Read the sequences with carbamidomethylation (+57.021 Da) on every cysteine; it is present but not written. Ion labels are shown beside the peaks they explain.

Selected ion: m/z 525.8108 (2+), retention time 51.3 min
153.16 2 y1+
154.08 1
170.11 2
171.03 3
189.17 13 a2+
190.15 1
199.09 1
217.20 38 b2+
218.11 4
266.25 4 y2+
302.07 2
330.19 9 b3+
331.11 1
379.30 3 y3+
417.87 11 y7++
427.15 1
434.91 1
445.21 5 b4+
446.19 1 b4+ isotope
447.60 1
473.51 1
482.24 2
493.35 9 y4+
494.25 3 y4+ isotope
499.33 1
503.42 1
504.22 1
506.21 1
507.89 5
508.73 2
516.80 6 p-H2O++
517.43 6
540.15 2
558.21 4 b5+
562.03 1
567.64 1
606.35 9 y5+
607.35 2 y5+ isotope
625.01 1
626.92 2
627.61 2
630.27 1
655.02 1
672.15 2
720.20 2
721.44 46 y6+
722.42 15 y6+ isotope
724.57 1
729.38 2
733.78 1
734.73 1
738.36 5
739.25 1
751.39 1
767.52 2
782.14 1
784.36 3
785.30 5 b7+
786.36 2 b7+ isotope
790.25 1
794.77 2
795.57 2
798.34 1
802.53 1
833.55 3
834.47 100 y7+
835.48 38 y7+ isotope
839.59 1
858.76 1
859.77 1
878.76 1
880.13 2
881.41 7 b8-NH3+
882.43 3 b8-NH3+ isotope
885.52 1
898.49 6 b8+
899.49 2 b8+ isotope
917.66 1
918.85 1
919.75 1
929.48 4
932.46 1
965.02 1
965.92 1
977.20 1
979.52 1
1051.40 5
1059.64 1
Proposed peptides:
* SEIDLNLIK(+6.02): firm, 99%
Molecular formula: C40[13C]6H81N11O16; Precursor mass error: +0.6 ppm; Matched intensity: 75%; Precursor neutral mass: 1049.607 Da

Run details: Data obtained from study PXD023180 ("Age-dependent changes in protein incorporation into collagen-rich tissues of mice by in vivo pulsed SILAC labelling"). The sample analysed here came from Mus musculus. Recorded for this sample: treatment: pulsed SILAC heavy lysine diet. The peptides come from proteins digested with trypsin. Which fragmentation method? CID. Fragment tolerance: 0.5 m/z.